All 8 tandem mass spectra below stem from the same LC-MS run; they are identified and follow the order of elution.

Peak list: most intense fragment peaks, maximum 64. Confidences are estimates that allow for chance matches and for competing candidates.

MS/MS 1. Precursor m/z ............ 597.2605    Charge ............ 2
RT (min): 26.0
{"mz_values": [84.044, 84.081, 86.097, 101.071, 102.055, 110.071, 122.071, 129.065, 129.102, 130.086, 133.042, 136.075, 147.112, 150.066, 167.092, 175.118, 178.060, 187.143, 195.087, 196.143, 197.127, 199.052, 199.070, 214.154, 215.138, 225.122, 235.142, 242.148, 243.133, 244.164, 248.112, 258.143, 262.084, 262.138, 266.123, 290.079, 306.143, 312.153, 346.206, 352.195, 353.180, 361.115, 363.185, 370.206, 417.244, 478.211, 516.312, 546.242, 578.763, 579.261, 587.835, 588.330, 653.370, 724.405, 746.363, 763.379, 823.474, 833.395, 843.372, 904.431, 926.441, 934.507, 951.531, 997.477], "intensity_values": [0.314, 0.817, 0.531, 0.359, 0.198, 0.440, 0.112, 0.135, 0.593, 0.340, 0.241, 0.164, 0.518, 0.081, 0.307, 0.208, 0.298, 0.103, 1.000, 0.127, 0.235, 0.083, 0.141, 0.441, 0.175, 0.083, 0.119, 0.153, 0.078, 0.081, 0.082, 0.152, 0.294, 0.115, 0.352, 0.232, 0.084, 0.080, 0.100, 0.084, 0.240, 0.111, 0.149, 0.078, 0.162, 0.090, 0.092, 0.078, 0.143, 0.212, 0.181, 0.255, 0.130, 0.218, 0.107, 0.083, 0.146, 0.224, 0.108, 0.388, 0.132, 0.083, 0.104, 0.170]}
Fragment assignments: 175.118 = y1 +R; 746.363 = y6; 833.395 = y7 +S; 904.431 = y8 +A; 290.079 = b2 +C(+57.02)E; 361.115 = b3 +A; 133.042 = a1; 262.084 = a2; 84.044 = immonium E-18; 86.097 = immonium L/I; 102.055 = immonium E
Sequence: C(+57.02)EASEEEALR
Confidence: probable
Other candidates: n/a
Backbone bonds with an ion: 4 of 9
Species: Sparus aurata
Measured neutral mass: 1192.506 Da
Another precursor seems to contribute: QIQVAHVAAQK, charge 2, m/z 596.84; its peaks: 147.112 = y1; 242.148 = b2; 346.206 = y3; 370.206 = b3; 417.244 = y4; 516.312 = y5; 653.370 = y6; 724.405 = y7; 823.474 = y8; 951.531 = y9

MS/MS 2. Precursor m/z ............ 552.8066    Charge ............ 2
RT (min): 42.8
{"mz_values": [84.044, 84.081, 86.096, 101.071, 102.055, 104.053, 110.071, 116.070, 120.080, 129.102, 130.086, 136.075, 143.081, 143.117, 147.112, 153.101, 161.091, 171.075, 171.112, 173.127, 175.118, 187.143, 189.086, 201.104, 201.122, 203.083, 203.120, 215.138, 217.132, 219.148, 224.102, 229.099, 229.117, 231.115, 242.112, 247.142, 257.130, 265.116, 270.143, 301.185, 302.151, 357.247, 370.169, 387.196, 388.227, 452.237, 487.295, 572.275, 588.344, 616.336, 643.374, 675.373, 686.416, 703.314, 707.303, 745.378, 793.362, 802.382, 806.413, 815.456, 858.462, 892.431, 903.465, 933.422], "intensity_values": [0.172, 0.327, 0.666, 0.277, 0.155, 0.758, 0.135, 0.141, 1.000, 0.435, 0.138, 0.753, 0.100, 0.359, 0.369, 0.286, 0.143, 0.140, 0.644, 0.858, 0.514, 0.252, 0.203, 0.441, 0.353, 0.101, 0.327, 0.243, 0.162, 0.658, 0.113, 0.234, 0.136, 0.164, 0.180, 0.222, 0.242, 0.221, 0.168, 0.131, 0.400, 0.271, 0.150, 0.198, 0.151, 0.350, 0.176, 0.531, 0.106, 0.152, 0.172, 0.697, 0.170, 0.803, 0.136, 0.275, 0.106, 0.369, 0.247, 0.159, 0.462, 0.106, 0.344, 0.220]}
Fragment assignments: 147.112 = y1 +K; 357.247 = y3 +PL; 643.374 = y6 +ANT; 858.462 = y8 +SQ; 247.142 = b2 +VF; 129.102 = y1-18; 130.086 = y1-17; 219.148 = a2; 84.044 = immonium Q-17; 84.081 = immonium K-17; 86.096 = immonium L/I; 101.071 = immonium Q; 120.080 = immonium F
Sequence: VFSQANTPLK
Confidence: probable
Other candidates: n/a
Backbone bonds with an ion: 4 of 9
Species: Sparus aurata
Measured neutral mass: 1103.599 Da
Another precursor seems to contribute: VAMVMGQPDR, charge 2, m/z 552.27; its peaks: 171.112 = b2; 175.118 = y1; 302.151 = b3; 387.196 = y3; 572.275 = y5; 703.314 = y6; 802.382 = y7; 933.422 = y8

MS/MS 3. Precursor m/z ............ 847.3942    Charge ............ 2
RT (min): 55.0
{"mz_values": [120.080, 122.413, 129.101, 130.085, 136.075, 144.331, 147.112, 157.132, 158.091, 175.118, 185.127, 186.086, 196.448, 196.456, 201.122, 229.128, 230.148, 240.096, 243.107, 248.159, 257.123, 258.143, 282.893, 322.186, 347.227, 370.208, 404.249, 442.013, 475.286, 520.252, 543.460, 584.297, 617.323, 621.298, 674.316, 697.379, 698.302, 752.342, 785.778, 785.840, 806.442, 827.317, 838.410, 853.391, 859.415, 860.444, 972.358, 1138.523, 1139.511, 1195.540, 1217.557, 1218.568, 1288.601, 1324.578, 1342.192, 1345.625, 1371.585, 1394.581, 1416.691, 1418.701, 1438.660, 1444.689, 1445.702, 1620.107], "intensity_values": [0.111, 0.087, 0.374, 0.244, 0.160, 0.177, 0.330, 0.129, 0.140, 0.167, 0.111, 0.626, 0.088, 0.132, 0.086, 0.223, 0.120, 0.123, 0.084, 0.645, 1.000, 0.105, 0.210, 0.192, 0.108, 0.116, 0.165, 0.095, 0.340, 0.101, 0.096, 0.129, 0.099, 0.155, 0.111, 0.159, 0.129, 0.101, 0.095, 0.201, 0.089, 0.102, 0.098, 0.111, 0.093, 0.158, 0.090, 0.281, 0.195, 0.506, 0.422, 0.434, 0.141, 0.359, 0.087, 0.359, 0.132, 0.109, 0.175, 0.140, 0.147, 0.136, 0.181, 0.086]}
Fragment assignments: 147.112 = y1 +K; 520.252 = y4 +QNM; 621.298 = y5 +T; 752.342 = y6 +M; 853.391 = y7 +T; 1138.523 = y10 +PST; 1195.540 = y11 +G; 1324.578 = y12 +E; 186.086 = b2 +NA; 257.123 = b3 +A; 370.208 = b4 +I; 129.101 = y1-18; 130.085 = y1-17; 240.096 = b3-17; 158.091 = a2; 229.128 = a3
Sequence: NAAIEGPSTTMTQNMK
Confidence: secure
Other candidates: n/a
Backbone bonds with an ion: 10 of 15
Species: Sparus aurata
Measured neutral mass: 1692.774 Da

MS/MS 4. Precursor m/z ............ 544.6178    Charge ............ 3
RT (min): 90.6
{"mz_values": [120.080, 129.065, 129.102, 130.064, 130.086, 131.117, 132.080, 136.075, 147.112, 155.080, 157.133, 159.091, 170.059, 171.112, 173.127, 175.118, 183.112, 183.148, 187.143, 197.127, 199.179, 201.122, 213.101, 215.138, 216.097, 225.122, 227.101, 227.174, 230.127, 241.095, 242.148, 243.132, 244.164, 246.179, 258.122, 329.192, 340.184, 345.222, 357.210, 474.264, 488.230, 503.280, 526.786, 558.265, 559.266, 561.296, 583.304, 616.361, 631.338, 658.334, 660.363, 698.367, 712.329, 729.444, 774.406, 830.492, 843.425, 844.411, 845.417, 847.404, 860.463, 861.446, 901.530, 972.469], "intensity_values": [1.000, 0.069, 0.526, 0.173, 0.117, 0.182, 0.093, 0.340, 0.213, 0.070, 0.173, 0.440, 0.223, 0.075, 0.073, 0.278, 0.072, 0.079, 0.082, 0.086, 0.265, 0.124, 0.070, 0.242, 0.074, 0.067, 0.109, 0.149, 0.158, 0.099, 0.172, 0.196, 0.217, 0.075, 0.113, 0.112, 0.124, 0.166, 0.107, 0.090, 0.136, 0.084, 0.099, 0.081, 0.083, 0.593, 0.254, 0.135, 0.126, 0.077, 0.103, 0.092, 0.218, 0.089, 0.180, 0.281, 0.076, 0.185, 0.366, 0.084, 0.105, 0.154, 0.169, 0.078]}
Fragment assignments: 175.118 = y1 +R; 345.222 = y3 +GL; 474.264 = y4 +E; 561.296 = y5 +S; 660.363 = y6 +V; 774.406 = y7 +N; 583.304 = b5; 972.469 = b8 +FQN; 227.101 = b2-17; 340.184 = PEL internal; 120.080 = immonium F
Sequence: KDPELFQNVSEGLR
Confidence: secure
Other candidates: n/a
Backbone bonds with an ion: 7 of 13
Species: Sparus aurata
Measured neutral mass: 1630.832 Da

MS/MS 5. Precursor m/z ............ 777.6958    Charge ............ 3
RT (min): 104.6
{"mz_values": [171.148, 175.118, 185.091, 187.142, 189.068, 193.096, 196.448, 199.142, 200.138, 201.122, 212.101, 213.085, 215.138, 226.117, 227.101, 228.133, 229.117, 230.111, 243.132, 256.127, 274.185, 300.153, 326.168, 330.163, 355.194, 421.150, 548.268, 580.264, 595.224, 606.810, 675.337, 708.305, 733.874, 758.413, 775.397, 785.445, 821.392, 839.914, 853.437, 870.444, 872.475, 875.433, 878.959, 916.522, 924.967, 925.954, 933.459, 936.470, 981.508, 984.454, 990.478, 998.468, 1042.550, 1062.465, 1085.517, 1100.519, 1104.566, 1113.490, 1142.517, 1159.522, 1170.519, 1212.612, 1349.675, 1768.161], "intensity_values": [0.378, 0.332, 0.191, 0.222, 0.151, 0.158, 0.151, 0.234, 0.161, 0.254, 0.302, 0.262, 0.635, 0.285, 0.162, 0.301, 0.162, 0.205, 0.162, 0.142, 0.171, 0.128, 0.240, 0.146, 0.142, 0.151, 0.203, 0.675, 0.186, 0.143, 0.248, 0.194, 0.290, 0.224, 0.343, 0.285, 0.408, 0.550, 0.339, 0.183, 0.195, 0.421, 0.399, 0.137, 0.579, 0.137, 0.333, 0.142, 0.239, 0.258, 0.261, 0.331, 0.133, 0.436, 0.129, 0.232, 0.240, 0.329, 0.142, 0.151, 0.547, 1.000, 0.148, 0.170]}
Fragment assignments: 175.118 = y1 +R; 274.185 = y2 +V; 758.413 = y7; 1212.612 = y11; 606.810 = y11^2+; 1349.675 = y12 +H; 675.337 = y12^2+; 775.397 = y14^2+ +SI; 853.437 = y16^2+ +GV; 933.459 = y17^2+ +C(+57.02); 990.478 = y18^2+ +N; 1100.519 = y20^2+ +GY; 189.068 = b2 +MG
Sequence: MGYNC(+57.02)GVSIHPEIDGLQGEVR
Confidence: probable
Other candidates: n/a
Backbone bonds with an ion: 11 of 20
Species: Sparus aurata
Measured neutral mass: 2330.066 Da

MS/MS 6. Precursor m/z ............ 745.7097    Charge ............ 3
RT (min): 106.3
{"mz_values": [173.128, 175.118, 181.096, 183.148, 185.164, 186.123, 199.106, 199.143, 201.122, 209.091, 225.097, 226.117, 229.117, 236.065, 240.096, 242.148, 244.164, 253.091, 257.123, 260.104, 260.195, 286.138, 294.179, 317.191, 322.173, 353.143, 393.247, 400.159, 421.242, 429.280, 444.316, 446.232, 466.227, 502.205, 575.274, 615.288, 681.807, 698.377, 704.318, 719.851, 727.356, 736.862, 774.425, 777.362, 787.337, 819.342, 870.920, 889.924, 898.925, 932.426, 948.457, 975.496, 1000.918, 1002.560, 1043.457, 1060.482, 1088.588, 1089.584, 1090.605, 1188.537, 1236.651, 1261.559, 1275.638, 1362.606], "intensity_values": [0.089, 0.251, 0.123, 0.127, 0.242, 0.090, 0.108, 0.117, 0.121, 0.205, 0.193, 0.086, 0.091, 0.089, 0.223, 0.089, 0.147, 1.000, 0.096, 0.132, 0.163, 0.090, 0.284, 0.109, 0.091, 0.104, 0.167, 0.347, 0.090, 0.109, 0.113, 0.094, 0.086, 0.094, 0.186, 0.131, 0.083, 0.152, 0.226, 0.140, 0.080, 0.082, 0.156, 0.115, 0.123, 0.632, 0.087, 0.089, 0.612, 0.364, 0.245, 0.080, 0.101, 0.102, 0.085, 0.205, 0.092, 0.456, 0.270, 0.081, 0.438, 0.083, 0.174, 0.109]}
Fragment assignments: 260.195 = y2 +LK; 444.316 = y4 +AL; 975.496 = y9; 1275.638 = y12 +GKD; 719.851 = y13^2+ +Y; 777.362 = y14^2+ +D; 898.925 = y17^2+ +GSV; 948.457 = y18^2+ +V; 889.924 = y17-18^2+; 209.091 = b2-18; 322.173 = b3-18; 421.242 = b4-18; 199.106 = a2
Sequence: EPIVGSVDYGKDEDSAEALLK
Confidence: probable
Other candidates: n/a
Backbone bonds with an ion: 8 of 20
Species: Sparus aurata
Measured neutral mass: 2234.107 Da
Another precursor seems to contribute: M(+15.99)QQNIGDLEQQLDEEEAAR, charge 3, m/z 745.01; its peaks: 175.118 = y1; 317.191 = y3; 446.232 = y4; 575.274 = y5; 704.318 = y6; 819.342 = y7; 932.426 = y8; 1060.482 = y9; 1188.537 = y10

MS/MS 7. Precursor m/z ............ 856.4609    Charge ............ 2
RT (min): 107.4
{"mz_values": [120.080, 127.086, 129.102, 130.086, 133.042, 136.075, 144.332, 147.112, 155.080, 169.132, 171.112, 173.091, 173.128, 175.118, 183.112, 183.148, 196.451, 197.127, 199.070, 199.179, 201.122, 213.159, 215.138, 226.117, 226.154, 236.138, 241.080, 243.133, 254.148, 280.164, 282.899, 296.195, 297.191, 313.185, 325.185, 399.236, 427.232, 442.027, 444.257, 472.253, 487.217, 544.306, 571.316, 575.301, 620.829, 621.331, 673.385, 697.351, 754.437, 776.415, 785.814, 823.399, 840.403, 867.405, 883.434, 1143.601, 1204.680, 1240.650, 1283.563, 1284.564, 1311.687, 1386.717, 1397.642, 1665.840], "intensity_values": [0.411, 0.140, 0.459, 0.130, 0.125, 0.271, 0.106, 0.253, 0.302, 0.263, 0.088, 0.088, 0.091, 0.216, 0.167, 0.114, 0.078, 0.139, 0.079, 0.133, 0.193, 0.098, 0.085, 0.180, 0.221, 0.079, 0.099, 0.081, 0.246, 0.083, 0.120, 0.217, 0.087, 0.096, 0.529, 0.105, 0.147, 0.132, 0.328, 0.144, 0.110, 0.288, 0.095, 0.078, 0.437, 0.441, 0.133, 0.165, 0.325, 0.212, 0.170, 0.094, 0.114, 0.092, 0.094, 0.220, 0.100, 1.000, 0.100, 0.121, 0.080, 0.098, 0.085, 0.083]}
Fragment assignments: 147.112 = y1 +K; 544.306 = y5; 754.437 = y7 +PL; 1143.601 = y10 +PYE; 1240.650 = y11 +P; 620.829 = y11^2+; 1311.687 = y12 +A; 155.080 = b2 +GP; 254.148 = b3 +V; 472.253 = b5 +FA; 129.102 = y1-18; 130.086 = y1-17; 236.138 = b3-18; 127.086 = a2; 226.154 = a3; 444.257 = a5; 487.217 = PPYE internal; 697.351 = PPYEPL internal; 120.080 = immonium F; 136.075 = immonium Y; 621.331 = y11^2+ 13C
Sequence: GPVFAPPYEPLPSNVK
Confidence: probable
Other candidates: n/a
Backbone bonds with an ion: 8 of 15
Species: Sparus aurata
Measured neutral mass: 1710.907 Da

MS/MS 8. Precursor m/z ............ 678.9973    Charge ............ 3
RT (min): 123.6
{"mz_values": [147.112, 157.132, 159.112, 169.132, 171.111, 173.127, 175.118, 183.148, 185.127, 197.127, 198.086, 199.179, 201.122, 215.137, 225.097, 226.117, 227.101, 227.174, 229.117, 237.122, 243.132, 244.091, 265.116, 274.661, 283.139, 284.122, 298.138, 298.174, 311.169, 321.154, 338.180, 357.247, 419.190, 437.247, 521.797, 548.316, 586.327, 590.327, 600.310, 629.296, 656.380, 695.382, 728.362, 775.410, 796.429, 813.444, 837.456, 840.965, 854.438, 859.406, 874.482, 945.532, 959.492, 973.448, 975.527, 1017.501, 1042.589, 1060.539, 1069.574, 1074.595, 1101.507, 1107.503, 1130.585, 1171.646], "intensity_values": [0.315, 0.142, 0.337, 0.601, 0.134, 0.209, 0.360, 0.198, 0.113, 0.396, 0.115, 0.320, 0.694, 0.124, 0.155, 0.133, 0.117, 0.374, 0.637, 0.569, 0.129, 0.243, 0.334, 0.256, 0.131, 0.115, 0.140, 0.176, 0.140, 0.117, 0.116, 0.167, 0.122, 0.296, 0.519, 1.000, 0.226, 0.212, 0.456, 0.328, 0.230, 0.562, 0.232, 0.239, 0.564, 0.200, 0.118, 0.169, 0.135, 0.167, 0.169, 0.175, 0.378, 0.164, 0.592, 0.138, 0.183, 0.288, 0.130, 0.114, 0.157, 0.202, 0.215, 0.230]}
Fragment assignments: 175.118 = y1 +R; 338.180 = y2 +Y; 548.316 = y4 +PI; 274.661 = y4^2+; 695.382 = y5 +F; 796.429 = y6 +T; 959.492 = y7 +Y; 1060.539 = y8 +T; 229.117 = b2 +VE; 321.154 = y2-17; 201.122 = a2; 284.122 = PEG internal
Sequence: VEVNSPEGYTYTFPIYR
Confidence: secure
Other candidates: n/a
Backbone bonds with an ion: 8 of 16
Species: Sparus aurata
Measured neutral mass: 2033.970 Da

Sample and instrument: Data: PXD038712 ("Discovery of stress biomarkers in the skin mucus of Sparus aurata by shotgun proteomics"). The biological material was derived from Sparus aurata. Experimental condition: material: skin mucus; treatment: repeated net-handling. Digestion was done with trypsin. Data acquired on Q Exactive.